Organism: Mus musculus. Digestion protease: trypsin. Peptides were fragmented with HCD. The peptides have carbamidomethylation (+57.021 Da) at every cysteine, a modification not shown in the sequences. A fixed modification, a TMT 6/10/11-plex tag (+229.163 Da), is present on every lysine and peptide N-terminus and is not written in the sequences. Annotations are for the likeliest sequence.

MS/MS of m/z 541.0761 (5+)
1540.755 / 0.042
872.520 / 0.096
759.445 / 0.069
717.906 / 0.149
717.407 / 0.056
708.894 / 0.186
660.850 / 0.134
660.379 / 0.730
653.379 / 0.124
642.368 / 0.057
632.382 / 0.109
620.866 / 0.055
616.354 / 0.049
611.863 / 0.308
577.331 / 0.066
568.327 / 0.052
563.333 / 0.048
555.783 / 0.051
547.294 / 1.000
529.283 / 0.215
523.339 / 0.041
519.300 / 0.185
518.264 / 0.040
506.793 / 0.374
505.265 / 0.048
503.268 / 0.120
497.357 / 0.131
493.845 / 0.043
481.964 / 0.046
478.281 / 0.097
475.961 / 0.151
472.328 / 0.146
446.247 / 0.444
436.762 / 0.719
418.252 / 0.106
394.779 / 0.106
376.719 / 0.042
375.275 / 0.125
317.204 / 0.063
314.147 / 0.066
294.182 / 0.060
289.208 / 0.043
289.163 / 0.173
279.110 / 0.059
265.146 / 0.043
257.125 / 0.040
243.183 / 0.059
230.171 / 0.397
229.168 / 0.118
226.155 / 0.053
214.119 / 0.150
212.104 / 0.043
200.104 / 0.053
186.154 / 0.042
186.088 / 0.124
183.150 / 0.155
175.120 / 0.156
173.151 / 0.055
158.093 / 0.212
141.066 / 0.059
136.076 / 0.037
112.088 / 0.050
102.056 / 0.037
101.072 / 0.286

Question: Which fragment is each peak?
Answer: y1 +R = 175.120, y2 +N = 289.163, y5 +PKE = 872.520, y5^2 = 436.762, y7^2 +GT[+79.9663] = 555.783, y9^2 +PL = 660.850, b1 +S = 317.204, b2 +E = 446.247, b3 +T = 547.294, b4 +L = 660.379, b5 +V = 759.445, y1-NH3 = 158.093, y6-H3PO4^2 = 478.281, y6-H2O^2 = 518.264, y7-H3PO4^2 = 506.793, y8-H3PO4^2 = 563.333, y9-H3PO4^2 = 611.863, b3-H2O = 529.283, b4-H2O = 642.368, a1 = 289.208, a2 = 418.252, a3 = 519.300, a4 = 632.382, internal-NA = 186.088, internal-AQ = 200.104, internal-VN = 214.119, internal-QQ = 257.125, internal-NAQ = 314.147, imm. Q = 101.072, imm. E = 102.056, imm. R-NH3 = 112.088, whole tag = 230.171

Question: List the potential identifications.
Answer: SETLVNAQQT[+79.9663]PLGT[+79.9663]PKENR 99%

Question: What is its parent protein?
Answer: Paralemmin-1 (Palm, Q9Z0P4), residues 132 to 150.

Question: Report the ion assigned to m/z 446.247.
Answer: Peak m/z 446.247 -> b2: the first 2 residues (SE), charge 1+.

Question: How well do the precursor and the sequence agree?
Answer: Since the calculated m/z is 541.0731, the error works out to +5.6 ppm.

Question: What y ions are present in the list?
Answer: y1, y2, y5, y7 and y9.